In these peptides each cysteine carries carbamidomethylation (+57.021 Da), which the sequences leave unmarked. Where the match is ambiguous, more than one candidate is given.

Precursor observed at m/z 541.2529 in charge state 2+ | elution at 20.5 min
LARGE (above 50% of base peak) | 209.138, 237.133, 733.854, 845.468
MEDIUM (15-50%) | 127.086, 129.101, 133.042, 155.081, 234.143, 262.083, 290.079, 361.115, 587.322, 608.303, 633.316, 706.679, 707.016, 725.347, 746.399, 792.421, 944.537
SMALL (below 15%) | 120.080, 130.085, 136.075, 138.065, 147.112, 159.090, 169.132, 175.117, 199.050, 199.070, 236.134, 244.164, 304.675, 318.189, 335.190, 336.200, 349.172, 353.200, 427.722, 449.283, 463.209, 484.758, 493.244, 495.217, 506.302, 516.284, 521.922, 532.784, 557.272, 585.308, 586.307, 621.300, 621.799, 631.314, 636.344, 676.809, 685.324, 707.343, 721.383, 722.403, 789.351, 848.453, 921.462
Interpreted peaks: 129.10 y_1-H2O | 130.09 y_1-NH3 | 133.04 a_1 | 147.11 y_1 | 234.14 y_2 | 262.08 a_2 | 290.08 b_2 | 335.19 y_3 | 361.12 b_3 | 495.22 y_4 | 608.30 y_5 | 721.38 y_6 | 792.42 y_7 | 921.46 y_8
Best hit: CEAILCTSK - high, 99%
Modified residues: only the fixed ones
Molecular formula: C43H76N12O16S2
Precursor error: -2.9 ppm
Intensity explained: 24%
Bonds covered: 8 of 8
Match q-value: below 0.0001
Taxon: Caenorhabditis elegans
Observed mass: 1080.491 Da

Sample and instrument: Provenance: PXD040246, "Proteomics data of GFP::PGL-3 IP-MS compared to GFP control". Sample source (organism): Caenorhabditis elegans. Sample details: material: embryos; treatment: heat stress (26 °C); extract: GFP-Trap immunoprecipitation. Proteins were digested with trypsin. MS2 spectra: HCD, acquired on Orbitrap Exploris 480.